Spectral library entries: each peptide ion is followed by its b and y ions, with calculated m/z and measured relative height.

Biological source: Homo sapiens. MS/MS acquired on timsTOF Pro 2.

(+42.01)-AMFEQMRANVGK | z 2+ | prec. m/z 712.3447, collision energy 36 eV
mass=303.20, height=76 [y3]
mass=392.16, height=61 [b3]
mass=417.25, height=66 [y4]
mass=488.28, height=53 [y5]
mass=521.21, height=89 [b4]
mass=644.38, height=65 [y6]
mass=649.27, height=76 [b5]
mass=775.42, height=100 [y7]
mass=903.48, height=85 [y8]
mass=936.41, height=63 [b7]
mass=1007.44, height=66 [b8]
mass=1032.53, height=100 [y9]
mass=1121.49, height=66 [b9]
mass=1179.59, height=41 [y10]
mass=1220.56, height=76 [b10]
mass=1277.58, height=82 [b11]

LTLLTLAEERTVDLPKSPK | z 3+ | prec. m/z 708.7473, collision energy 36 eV
mass=215.14, height=21 [b2]
mass=244.17, height=19 [y2]
mass=328.22, height=33 [b3]
mass=331.20, height=36 [y3]
mass=441.31, height=24 [b4]
mass=542.35, height=24 [b5]
mass=556.35, height=41 [y5]
mass=570.83, height=26 [b10++]
mass=635.36, height=32 [y11++]
mass=669.43, height=30 [y6]
mass=670.89, height=8 [b12++]
mass=699.88, height=26 [y12++]
mass=726.48, height=14 [b7]
mass=728.41, height=21 [b13++]
mass=735.40, height=26 [y13++]
mass=784.46, height=28 [y7]
mass=791.94, height=26 [y14++]
mass=842.47, height=100 [y15++]
mass=883.52, height=17 [y8]
mass=899.01, height=50 [y16++]
mass=955.55, height=40 [y17++]
mass=984.56, height=17 [b9]
mass=1006.08, height=52 [y18++]
mass=1241.71, height=5 [b11]

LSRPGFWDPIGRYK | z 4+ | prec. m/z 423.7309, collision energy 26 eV
mass=367.22, height=100 [y6++]
mass=511.30, height=42 [b5]
mass=523.30, height=73 [y4]
mass=636.38, height=61 [y5]
mass=658.37, height=48 [b6]
mass=733.44, height=67 [y6]
mass=848.46, height=45 [y7]
mass=959.47, height=24 [b8]

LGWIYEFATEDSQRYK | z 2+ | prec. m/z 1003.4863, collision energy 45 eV
mass=357.19, height=100 [b3]
mass=470.28, height=77 [b4]
mass=681.37, height=37 [y5]
mass=909.45, height=53 [b7]
mass=925.44, height=37 [y7]
mass=1026.49, height=56 [y8]
mass=1244.59, height=8 [y10]
mass=1325.60, height=38 [b11]

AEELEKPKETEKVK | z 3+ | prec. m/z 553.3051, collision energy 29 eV
mass=572.26, height=25 [b5]
mass=608.35, height=80 [y10++]
mass=664.89, height=100 [y11++]
mass=729.41, height=66 [y12++]
mass=793.94, height=75 [y13++]
mass=797.40, height=51 [b7]
mass=958.56, height=63 [y8]
mass=1086.65, height=64 [y9]